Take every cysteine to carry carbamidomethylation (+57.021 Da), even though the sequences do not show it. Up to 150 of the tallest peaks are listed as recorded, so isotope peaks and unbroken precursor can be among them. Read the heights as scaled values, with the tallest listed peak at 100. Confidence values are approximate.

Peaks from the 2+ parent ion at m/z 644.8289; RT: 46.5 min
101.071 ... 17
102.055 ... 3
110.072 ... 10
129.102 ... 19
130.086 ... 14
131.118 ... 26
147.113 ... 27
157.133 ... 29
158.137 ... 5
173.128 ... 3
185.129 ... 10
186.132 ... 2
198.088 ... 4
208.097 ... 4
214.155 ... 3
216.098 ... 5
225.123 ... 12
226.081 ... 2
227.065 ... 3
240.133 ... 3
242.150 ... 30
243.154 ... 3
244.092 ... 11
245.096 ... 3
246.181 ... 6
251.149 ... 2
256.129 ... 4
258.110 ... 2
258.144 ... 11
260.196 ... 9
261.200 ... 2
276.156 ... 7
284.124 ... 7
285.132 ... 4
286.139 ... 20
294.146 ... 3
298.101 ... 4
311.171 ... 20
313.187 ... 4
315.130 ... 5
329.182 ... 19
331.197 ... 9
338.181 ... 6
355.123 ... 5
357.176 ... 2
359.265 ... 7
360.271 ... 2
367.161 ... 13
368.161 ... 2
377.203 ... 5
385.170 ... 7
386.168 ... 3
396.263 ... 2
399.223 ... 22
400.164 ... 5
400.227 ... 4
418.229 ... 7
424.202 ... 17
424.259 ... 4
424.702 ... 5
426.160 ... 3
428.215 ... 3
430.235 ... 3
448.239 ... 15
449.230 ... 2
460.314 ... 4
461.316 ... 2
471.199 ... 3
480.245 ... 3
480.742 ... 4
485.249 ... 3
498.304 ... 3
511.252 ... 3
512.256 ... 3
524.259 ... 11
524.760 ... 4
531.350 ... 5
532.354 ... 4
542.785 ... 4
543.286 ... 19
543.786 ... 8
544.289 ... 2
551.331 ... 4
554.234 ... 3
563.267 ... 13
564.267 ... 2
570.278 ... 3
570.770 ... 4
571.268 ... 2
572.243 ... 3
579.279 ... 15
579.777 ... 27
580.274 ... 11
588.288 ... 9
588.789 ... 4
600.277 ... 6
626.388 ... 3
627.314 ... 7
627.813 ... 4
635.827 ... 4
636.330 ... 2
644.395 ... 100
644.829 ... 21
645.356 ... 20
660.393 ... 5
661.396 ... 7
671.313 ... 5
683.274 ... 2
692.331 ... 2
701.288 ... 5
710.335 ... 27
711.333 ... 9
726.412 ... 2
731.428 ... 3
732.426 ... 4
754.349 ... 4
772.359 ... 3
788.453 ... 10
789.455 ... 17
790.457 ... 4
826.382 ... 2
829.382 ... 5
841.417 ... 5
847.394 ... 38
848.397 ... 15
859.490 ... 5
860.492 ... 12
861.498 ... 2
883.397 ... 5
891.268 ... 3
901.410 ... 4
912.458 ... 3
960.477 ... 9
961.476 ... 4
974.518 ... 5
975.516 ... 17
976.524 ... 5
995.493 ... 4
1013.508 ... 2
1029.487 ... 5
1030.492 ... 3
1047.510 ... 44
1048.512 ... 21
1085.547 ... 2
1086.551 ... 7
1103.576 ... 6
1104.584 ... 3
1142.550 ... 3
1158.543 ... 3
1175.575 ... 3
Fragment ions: 147.11 -> y1 +K | 276.16 -> y2 +E | 377.20 -> y3 +T | 448.24 -> y4 +A | 563.27 -> y5 +D | 710.34 -> y6 +F | 847.39 -> y7 +H | 424.20 -> y7(2+) | 960.48 -> y8 +I | 480.74 -> y8(2+) | 1047.51 -> y9 +S | 524.26 -> y9(2+) | 1175.58 -> y10 +Q | 588.29 -> y10(2+) | 242.15 -> b2 +IQ | 329.18 -> b3 +S | 841.42 -> b7 | 912.46 -> b8 +A | 1013.51 -> b9 +T | 1142.55 -> b10 +E | 129.10 -> y1-H2O | 130.09 -> y1-NH3 | 258.14 -> y2-H2O | 692.33 -> y6-H2O | 829.38 -> y7-H2O | 1158.54 -> y10-NH3 | 579.28 -> y10-H2O(2+) | 579.78 -> y10-NH3(2+) | 225.12 -> b2-NH3 | 311.17 -> b3-H2O | 424.26 -> b4-H2O | 995.49 -> b9-H2O | 214.16 -> a2 | 635.83 -> precursor-H2O(2+) | 644.83 -> precursor(2+) | 198.09 -> internal QS-H2O | 216.10 -> internal QS | 251.15 -> internal IH | 285.13 -> internal HF | 338.18 -> internal SIH | 400.16 -> internal HFD | 471.20 -> internal HFDA | 485.25 -> internal SIHF | 101.07 -> Imm-Q | 102.06 -> Imm-E | 110.07 -> Imm-H | 243.15 -> b2+i | 424.70 -> y7(2+)+i | 524.76 -> y9(2+)+i | 564.27 -> y5+i | 580.27 -> y10-NH3(2+)+i | 588.79 -> y10(2+)+i | 636.33 -> precursor-H2O(2+)+i | 711.33 -> y6+i | 848.40 -> y7+i | 961.48 -> y8+i | 1048.51 -> y9+i
Sequence: IQSIHFDATEK
Match probability: 99%
Molecular formula: C57H89N15O19; Mass error: -2.1 ppm; Share of listed intensity explained: 48%; Bond coverage: 10 of 10; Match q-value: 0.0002; From protein: Ribosomal subunit interface protein (raiA, D8DU26); Protein positions: 5-15; Organism: Segatella baroniae; Stretches of unproven order: none
Further peaks fit a co-eluting peptide: AIQDAGAEATVIK [z=2] - 185.13 -> b2 | 260.20 -> y2 | 313.19 -> b3 | 359.27 -> y3 | 428.22 -> b4 | 460.31 -> y4 | 531.35 -> y5 | 627.31 -> b7 | 660.39 -> y6 | 731.43 -> y7 | 788.45 -> y8 | 859.49 -> y9 | 974.52 -> y10

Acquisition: Sample from Segatella baroniae B14. The sample: strain: B14; material: cells; medium: M2-B. Protein cleavage by trypsin. The fragmentation method was HCD, and the measurements were made on Q Exactive HF.